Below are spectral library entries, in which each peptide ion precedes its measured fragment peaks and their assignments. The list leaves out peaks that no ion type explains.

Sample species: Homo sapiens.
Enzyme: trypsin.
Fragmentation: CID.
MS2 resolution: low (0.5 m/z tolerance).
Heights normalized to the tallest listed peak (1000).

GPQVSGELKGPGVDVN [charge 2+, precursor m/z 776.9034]
354.26, 64 <a_4>
382.33, 118 <b_4>
469.29, 118 <b_5>
600.36, 99 <y_6>
637.33, 96 <b_7-H2O>
655.40, 167 <b_7>
657.40, 407 <y_7>
658.42, 107 <y_7+i>
661.58, 688 <b_14^2>
711.07, 545 <b_15^2>
750.43, 189 <b_8-H2O>
768.10, 1000 <precursor-H2O^2>
785.47, 154 <y_8>
896.49, 390 <b_9>
897.58, 141 <b_9+i>
898.66, 281 <y_9>
899.61, 91 <y_9+i>
953.60, 147 <b_10>
954.59, 70 <b_10+i>
1084.64, 271 <y_11>
1085.75, 209 <y_11+i>
1171.75, 362 <y_12>
1172.71, 201 <y_12+i>
1206.74, 260 <b_13>
1207.83, 131 <b_13+i>
1270.84, 108 <y_13>
1321.83, 117 <b_14>
Estimated probability: 99%